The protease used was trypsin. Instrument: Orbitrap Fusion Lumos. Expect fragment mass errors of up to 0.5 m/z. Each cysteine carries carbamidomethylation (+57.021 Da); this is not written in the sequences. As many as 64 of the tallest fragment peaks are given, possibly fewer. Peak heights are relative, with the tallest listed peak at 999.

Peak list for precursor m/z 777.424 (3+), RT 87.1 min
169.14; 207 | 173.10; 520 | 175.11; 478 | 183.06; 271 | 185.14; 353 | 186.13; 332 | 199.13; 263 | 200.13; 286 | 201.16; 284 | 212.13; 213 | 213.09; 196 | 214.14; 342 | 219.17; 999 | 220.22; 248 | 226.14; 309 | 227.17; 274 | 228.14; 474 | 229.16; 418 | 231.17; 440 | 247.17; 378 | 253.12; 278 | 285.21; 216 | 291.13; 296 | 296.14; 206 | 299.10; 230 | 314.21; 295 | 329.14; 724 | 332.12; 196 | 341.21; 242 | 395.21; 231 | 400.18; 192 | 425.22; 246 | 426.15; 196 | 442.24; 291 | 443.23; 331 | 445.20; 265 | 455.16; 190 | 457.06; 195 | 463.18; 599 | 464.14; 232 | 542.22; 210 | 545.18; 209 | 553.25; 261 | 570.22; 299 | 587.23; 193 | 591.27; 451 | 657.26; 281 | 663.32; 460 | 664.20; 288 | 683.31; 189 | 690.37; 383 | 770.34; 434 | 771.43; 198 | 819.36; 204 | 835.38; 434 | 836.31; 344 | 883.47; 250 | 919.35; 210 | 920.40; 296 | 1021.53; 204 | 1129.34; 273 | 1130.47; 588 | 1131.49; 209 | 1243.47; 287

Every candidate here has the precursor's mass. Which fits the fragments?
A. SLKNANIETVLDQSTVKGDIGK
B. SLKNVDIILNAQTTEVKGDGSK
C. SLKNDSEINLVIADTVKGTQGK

Which one? B, SLKNVDIILNAQTTEVKGDGSK. Number of matched b and y ions: 4 for A, 16 for B and 5 for C.

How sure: confident, 99%
Identified fragments:
* 173.10 = a2+
* 183.06 = b2-H2O+
* 291.13 = y3+
* 296.14 = y6++
* 329.14 = b3+
* 425.22 = b4-H2O+
* 442.24 = b8++
* 443.23 = b4+
* 445.20 = y5-H2O+
* 463.18 = y5+
* 464.14 = y5+ M+1
* 542.22 = b5+
* 591.27 = y6+
* 657.26 = b6+
* 690.37 = y7+
* 770.34 = b7+
* 771.43 = b7+ M+1
* 819.36 = y8+
* 883.47 = b8+
* 920.40 = y9+
* 1021.53 = y10+